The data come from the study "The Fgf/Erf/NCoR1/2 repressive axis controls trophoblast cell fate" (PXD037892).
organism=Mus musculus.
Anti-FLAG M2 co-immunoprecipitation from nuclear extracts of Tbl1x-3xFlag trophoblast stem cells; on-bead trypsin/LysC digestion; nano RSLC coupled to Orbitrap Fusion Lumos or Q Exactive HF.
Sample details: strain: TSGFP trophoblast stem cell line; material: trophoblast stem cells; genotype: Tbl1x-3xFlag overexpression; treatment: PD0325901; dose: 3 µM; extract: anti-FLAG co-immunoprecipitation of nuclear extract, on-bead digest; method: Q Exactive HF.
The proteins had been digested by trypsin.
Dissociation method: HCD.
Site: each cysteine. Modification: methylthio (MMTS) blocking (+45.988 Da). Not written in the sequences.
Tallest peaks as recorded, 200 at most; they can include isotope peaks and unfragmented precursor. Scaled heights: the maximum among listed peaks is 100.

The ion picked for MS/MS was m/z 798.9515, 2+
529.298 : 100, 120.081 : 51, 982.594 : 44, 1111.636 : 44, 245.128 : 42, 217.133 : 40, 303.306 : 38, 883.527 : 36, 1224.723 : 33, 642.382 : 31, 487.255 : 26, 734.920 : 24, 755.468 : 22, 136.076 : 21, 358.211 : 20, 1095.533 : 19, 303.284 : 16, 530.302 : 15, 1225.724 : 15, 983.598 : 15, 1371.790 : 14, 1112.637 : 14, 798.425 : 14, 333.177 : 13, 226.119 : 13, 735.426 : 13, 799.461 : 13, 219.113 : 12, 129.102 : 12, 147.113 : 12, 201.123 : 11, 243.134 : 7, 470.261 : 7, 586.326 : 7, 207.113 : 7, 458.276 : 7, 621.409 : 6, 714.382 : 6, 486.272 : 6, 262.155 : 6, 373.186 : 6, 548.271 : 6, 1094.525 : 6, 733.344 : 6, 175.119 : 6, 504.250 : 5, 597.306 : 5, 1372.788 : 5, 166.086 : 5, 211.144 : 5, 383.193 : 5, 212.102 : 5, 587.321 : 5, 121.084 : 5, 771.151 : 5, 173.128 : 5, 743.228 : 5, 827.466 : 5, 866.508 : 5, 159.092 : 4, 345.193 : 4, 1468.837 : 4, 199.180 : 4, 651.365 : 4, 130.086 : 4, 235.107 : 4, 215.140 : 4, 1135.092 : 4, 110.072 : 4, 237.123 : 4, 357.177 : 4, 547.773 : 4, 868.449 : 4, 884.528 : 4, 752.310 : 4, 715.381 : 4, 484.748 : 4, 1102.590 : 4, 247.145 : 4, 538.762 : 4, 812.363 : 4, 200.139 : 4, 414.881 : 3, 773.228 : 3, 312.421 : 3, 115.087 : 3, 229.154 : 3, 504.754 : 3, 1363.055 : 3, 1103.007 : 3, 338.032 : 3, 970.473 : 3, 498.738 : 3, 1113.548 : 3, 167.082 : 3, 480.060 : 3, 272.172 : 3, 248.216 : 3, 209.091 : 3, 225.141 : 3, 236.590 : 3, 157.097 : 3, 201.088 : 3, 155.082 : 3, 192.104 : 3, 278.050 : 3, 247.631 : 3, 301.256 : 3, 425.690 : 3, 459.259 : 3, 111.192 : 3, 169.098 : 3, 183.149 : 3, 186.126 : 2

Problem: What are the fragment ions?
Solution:
147.113,y1 +K
333.177,y3 +GE
529.298,y5 +PV
642.382,y6 +L
755.468,y7 +I
883.527,y8 +Q
982.594,y9 +V
1111.636,y10 +E
1224.723,y11 +L
1371.790,y12 +F
1468.837,y13 +P
734.920,y13++
226.119,b3 +GAP
373.186,b4 +F
486.272,b5 +L
714.382,b7 +EV
129.102,y1-H2O
130.086,y1-NH3
597.306,b6-H2O
345.193,a4
458.276,a5
157.097,VG internal
169.098,AP internal
183.149,LP-CO internal
211.144,LP internal
215.140,LE-CO internal
217.133,PF-CO internal
243.134,LE internal
245.128,PF internal
357.177,EVQ internal
358.211,PFL internal
383.193,PVGE internal
470.261,LEVQ internal
487.255,PFLE internal
586.326,PFLEV internal
120.081,immonium F
121.084,immonium F isotope
530.302,y5 isotope
715.381,b7 isotope
735.426,y13++ isotope
884.528,y8 isotope
983.598,y9 isotope
1112.637,y10 isotope
1225.724,y11 isotope
1372.788,y12 isotope

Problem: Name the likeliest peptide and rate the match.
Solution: GAPFLEVQILPVGEK, 99%

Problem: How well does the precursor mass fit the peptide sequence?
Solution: Referenced to the computed m/z of 798.9534, the error is -2.4 ppm.

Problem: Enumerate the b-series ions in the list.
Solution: b3, b4, b5 and b7.

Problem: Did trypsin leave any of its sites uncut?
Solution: Count: 0.

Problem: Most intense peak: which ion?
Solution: m/z: 529.298 | Ion: y5 | Description: the last 5 residues (PVGEK), charge 1+